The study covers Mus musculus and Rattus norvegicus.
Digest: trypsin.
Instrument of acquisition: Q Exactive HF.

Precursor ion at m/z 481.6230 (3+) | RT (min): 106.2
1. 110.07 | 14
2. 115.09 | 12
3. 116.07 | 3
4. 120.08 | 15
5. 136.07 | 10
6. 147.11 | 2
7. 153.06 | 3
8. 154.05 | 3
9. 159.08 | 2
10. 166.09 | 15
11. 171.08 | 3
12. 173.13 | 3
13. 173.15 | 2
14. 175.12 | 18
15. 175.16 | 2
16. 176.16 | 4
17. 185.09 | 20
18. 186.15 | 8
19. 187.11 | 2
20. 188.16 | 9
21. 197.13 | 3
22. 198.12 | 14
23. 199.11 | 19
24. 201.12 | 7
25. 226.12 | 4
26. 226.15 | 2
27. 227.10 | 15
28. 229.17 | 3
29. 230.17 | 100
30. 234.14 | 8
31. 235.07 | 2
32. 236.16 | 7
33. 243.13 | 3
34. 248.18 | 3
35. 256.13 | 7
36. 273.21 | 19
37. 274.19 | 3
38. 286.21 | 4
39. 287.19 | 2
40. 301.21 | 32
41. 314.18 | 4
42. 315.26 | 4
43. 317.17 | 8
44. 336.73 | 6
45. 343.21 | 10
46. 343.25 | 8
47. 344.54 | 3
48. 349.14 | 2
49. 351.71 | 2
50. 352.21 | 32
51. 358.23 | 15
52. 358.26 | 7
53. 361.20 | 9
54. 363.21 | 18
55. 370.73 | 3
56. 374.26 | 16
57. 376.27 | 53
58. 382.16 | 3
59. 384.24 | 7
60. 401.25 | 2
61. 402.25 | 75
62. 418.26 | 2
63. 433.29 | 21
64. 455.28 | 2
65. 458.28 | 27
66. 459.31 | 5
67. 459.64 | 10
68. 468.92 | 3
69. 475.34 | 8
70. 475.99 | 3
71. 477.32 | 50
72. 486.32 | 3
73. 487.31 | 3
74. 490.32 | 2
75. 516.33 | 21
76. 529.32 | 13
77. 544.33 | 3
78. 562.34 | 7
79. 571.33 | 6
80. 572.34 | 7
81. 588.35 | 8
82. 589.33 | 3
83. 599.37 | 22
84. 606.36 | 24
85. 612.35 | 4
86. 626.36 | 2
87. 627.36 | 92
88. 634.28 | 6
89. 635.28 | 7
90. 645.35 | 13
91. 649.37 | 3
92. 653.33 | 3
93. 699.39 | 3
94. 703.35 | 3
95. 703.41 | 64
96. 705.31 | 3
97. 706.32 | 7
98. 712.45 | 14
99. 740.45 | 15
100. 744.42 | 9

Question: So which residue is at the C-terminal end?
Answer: Lysine, i.e. K.

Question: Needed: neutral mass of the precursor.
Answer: The m/z less the proton mass (1.00728), all multiplied by 3, is 1441.847 Da.

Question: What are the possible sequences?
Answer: [TMT6plex]-ATPQIPETK[TMT6plex]
How sure: 0.99
Next best: n/a

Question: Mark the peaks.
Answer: {"376.27": "y_1", "477.32": "y_2", "606.36": "y_3", "703.41": "y_4", "352.21": "y_4^2", "301.21": "b_1", "402.25": "b_2", "627.36": "b_4", "740.45": "b_5", "358.26": "y_1-H2O", "459.31": "y_2-H2O", "588.35": "y_3-H2O", "589.33": "y_3-NH3", "343.21": "y_4-H2O^2", "384.24": "b_2-H2O", "273.21": "a_1", "374.26": "a_2", "599.37": "a_4", "712.45": "a_5", "199.11": "internal TP", "226.12": "internal PQ", "227.10": "internal PE", "230.17": "cleaved tag"}

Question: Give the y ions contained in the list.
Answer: y1, y2, y3 and y4.